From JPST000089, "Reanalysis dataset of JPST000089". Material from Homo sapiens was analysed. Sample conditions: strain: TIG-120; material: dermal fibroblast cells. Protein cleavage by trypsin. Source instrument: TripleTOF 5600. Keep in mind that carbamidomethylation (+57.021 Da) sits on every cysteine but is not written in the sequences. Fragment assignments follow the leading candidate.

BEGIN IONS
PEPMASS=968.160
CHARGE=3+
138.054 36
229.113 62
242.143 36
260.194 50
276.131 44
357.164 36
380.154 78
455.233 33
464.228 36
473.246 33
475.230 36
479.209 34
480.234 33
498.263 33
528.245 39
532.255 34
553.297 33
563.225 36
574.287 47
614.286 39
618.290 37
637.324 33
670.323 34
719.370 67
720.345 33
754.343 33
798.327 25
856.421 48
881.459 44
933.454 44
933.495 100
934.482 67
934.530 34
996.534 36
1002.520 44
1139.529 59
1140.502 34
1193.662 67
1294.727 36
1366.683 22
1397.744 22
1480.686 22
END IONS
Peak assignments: y8 (933.50) | y10 (1193.66) | y6 (719.37) | y2 (260.19) | y17-NH3^2 (1002.52) | b4 (479.21) | int. FQQQ (532.26) | b6 (754.34) | b12 (1480.69)
Suggested sequence: YTDVFQQQEIDLQTFLTLTDQDLK (confidence 90%)
PTMs: none | Molecular formula: C130H200N30O45 | Calculated mass: 2901.4284 Da | Cleavages seen: 7 of 23 | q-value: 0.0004 | Protein: Protein bicaudal C homolog 1 (BICC1, Q9H694) | Protein's organism: Homo sapiens | Stretches of unproven order: Y1-V4, F5-Q6, Q7-L12, Q13-T14, F15-L16, T17-L18, T19-D22, L23-K24